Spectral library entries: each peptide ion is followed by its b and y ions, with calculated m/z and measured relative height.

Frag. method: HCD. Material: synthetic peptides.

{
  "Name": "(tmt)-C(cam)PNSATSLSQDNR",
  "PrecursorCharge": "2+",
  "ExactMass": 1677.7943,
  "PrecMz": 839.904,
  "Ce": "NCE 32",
  "mz": [175.119, 289.162, 390.201, 404.189, 532.247, 601.297, 619.279, 645.308, 688.329, 732.363, 759.366, 819.396, 860.413, 920.443, 947.445, 991.480, 1060.529, 1078.512, 1147.562, 1192.555, 1275.620, 1289.608, 1390.647, 1504.690],
  "intensity": [12.0, 97.0, 92.0, 4.0, 2.0, 5.0, 7.0, 5.0, 7.0, 4.0, 11.0, 7.0, 10.0, 11.0, 11.0, 6.0, 14.0, 8.0, 7.0, 4.0, 5.0, 100.0, 46.0, 9.0],
  "ion": ["y1+", "y2+", "b1+", "y3+", "y4+", "b3+", "y5+", "y12++", "b4+", "y6+", "b5+", "y7+", "b6+", "y8+", "b7+", "y9+", "b8+", "y10+", "b9+", "y11+", "b10+", "y12+", "b11+", "b12+"]
}

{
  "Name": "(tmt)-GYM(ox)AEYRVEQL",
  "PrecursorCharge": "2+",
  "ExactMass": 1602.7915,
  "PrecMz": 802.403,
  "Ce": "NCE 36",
  "mz": [132.102, 260.160, 287.192, 389.203, 450.255, 488.271, 558.771, 597.290, 644.373, 668.328, 672.826, 736.856, 797.370, 807.436, 936.479, 960.433, 1007.516],
  "intensity": [5.9, 12.9, 63.5, 3.5, 50.6, 2.4, 9.4, 16.5, 9.4, 12.9, 15.3, 5.9, 36.5, 100.0, 10.6, 4.7, 30.6],
  "ion": ["y1+", "y2+", "b1+", "y3+", "b2+", "y4+", "b7++", "b3+", "y5+", "b4+", "b9++", "b10++", "b5+", "y6+", "y7+", "b6+", "y8+"]
}

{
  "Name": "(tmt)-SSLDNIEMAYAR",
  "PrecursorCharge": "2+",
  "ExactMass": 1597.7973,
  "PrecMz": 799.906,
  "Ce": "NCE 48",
  "mz": [175.119, 246.156, 317.202, 404.234, 409.219, 480.257, 517.318, 611.297, 632.345, 740.340, 746.388, 853.424, 859.472, 967.467, 988.515, 1119.555],
  "intensity": [82.0, 11.0, 36.0, 42.0, 7.0, 10.0, 22.0, 20.0, 100.0, 6.0, 100.0, 3.0, 17.0, 13.0, 25.0, 3.0],
  "ion": ["y1+", "y2+", "b1+", "b2+", "y3+", "y4+", "b3+", "y5+", "b4+", "y6+", "b5+", "y7+", "b6+", "y8+", "b7+", "b8+"]
}

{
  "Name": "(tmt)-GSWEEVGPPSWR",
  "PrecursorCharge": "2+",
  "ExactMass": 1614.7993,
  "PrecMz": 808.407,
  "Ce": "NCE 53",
  "mz": [175.119, 287.192, 361.198, 374.224, 448.230, 545.283, 560.303, 642.336, 689.346, 699.357, 798.426, 818.388, 917.457, 974.478],
  "intensity": [76.0, 63.0, 14.0, 100.0, 4.0, 6.0, 53.0, 8.0, 76.0, 4.0, 3.0, 46.0, 4.0, 4.0],
  "ion": ["y1+", "b1+", "y2+", "b2+", "y3+", "y4+", "b3+", "y5+", "b4+", "y6+", "y7+", "b5+", "b6+", "b7+"]
}

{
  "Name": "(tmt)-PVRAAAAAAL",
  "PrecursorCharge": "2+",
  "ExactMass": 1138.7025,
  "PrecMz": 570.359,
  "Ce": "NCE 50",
  "mz": [132.102, 203.139, 327.223, 362.737, 398.256, 426.291, 433.774, 469.293, 582.393, 653.430, 724.467, 795.504, 866.541, 937.578],
  "intensity": [100.0, 43.6, 21.0, 45.2, 67.7, 51.6, 61.3, 14.5, 17.7, 8.1, 21.0, 35.5, 32.3, 6.5],
  "ion": ["y1+", "y2+", "b1+", "b5++", "b6++", "b2+", "b7++", "b8++", "b3+", "b4+", "b5+", "b6+", "b7+", "b8+"]
}

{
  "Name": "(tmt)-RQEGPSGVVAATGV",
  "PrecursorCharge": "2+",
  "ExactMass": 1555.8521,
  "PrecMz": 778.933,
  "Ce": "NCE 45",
  "mz": [118.086, 175.108, 276.155, 386.271, 471.254, 514.330, 520.788, 570.322, 605.841, 616.366, 641.359, 643.372, 700.394, 857.473, 884.479, 914.494, 941.500, 1040.569, 1139.637, 1210.674],
  "intensity": [8.0, 20.0, 6.0, 12.0, 100.0, 4.0, 77.0, 41.0, 15.0, 1.0, 2.0, 14.0, 4.0, 2.0, 5.0, 3.0, 41.0, 24.0, 6.0, 3.0],
  "ion": ["y1+", "y2+", "y3+", "b1+", "b7++", "b2+", "b8++", "b9++", "b10++", "y7+", "b11++", "b3+", "b4+", "y10+", "b6+", "y11+", "b7+", "b8+", "b9+", "b10+"]
}

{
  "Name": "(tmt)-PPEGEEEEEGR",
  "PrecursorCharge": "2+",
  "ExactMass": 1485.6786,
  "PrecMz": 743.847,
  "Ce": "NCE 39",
  "mz": [175.119, 232.140, 361.183, 490.226, 553.318, 619.268, 739.382, 748.311, 868.425, 934.375, 997.468, 1126.510, 1160.470, 1255.553],
  "intensity": [50.0, 100.0, 59.0, 40.0, 41.0, 34.0, 37.0, 24.0, 31.0, 61.0, 41.0, 21.0, 63.0, 29.0],
  "ion": ["y1+", "y2+", "y3+", "y4+", "b3+", "y5+", "b5+", "y6+", "b6+", "y8+", "b7+", "b8+", "y10+", "b9+"]
}

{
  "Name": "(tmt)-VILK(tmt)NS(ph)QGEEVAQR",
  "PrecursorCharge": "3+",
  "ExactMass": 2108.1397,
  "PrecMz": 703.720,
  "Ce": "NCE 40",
  "mz": [175.119, 303.178, 329.239, 374.215, 442.323, 456.836, 473.283, 513.857, 555.407, 602.326, 788.390, 916.448],
  "intensity": [100.0, 8.0, 72.0, 13.0, 45.0, 23.0, 20.0, 24.0, 24.0, 21.0, 12.0, 8.0],
  "ion": ["y1+", "y2+", "b1+", "y3+", "b2+", "b4++", "y4+", "b5++", "b3+", "y5+", "y7+", "y8+"]
}